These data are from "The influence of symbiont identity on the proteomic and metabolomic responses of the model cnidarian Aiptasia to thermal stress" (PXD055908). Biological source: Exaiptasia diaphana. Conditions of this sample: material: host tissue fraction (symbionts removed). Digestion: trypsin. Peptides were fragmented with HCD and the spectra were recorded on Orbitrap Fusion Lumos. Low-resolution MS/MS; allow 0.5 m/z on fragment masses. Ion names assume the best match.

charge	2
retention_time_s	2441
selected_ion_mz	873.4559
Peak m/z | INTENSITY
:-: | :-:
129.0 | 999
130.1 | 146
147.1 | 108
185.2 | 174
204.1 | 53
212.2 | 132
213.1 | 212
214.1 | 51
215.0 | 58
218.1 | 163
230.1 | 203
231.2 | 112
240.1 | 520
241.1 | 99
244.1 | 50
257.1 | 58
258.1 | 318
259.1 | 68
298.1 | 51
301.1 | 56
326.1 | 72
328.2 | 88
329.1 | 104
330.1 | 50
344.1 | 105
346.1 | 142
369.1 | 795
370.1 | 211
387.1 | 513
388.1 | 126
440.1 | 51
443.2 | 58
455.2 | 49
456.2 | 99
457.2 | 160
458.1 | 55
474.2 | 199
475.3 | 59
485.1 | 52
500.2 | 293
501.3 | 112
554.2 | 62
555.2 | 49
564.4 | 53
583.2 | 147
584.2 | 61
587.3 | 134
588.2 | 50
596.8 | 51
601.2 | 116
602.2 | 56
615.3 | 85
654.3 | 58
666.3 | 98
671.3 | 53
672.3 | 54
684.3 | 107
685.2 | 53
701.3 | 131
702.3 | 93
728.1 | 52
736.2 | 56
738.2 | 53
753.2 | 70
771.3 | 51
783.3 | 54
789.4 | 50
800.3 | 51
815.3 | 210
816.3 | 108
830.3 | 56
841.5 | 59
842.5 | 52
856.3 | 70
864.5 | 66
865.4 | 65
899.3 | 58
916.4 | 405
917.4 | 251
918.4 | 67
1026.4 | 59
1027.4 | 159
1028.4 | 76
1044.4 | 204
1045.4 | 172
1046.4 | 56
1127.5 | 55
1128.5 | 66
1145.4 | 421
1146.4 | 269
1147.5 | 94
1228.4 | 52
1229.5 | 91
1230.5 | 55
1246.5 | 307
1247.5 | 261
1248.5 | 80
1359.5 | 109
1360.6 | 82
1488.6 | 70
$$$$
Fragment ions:
a1: 129.0
y1: 147.1
y2: 218.1
a2: 230.1
b2-H2O: 240.1
b2: 258.1
y3-H2O: 328.2
y3-NH3: 329.1
y3: 346.1
b3-H2O: 369.1
b3-H2O iso1: 370.1
b3: 387.1
b3 iso1: 388.1
y4-H2O: 456.2
y4-NH3: 457.2
y4-NH3 iso1: 458.1
y4: 474.2
y4 iso1: 475.3
b4: 500.2
b4 iso1: 501.3
b5-H2O: 583.2
b5-H2O iso1: 584.2
y5: 587.3
y5 iso1: 588.2
b5: 601.2
b5 iso1: 602.2
b6-H2O or y6-NH3: 684.3
y6: 701.3
b6: 702.3
y7: 815.3
y7 iso1: 816.3
b7: 830.3
precursor-H2O(2+): 864.5
y8-NH3: 899.3
y8: 916.4
y8 iso1: 917.4
y9-H2O: 1026.4
b9-H2O: 1027.4
y9: 1044.4
y10-H2O: 1127.5
y10-NH3: 1128.5
y10: 1145.4
y10 iso1: 1146.4
y11-H2O: 1228.4
y11-NH3: 1229.5
y11-NH3 iso1: 1230.5
y11: 1246.5
y11 iso1: 1247.5
y12: 1359.5
y12 iso1: 1360.6
y13: 1488.6
Interpretation: [Carbamidomethyl]-VTELTTQTNNLQQAK [fair, 65%]
Measured neutral mass: 1744.897 Da